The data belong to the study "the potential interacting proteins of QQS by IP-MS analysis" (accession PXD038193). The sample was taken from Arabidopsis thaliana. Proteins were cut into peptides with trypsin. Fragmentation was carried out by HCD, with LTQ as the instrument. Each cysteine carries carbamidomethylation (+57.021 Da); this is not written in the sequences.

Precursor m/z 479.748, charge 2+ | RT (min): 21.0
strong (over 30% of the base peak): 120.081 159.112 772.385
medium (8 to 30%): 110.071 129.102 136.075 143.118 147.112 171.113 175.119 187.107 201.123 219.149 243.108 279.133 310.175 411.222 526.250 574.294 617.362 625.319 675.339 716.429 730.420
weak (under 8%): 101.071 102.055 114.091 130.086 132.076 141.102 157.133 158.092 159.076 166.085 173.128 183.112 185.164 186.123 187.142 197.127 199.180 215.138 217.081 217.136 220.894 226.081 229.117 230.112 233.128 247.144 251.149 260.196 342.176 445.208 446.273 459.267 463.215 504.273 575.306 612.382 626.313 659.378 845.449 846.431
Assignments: 147.112 y1, 310.175 y2, 411.222 y3, 526.250 y4, 625.319 y5, 772.385 y6, 187.107 b2, 129.102 y1-H2O, 130.086 y1-NH3, 159.112 a2, 217.081 DT internal, 219.149 VF-CO internal, 247.144 VF internal, 463.215 FVDT internal, 120.081 imm(F), 136.075 imm(Y)
Match: SVFVDTYK
Confidence in the match: high, 99%
Modified residues: none | Calculated mass: 957.4807 Da | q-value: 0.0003 | Protein's organism: Arabidopsis thaliana | Residues the ladder does not order: S1-V2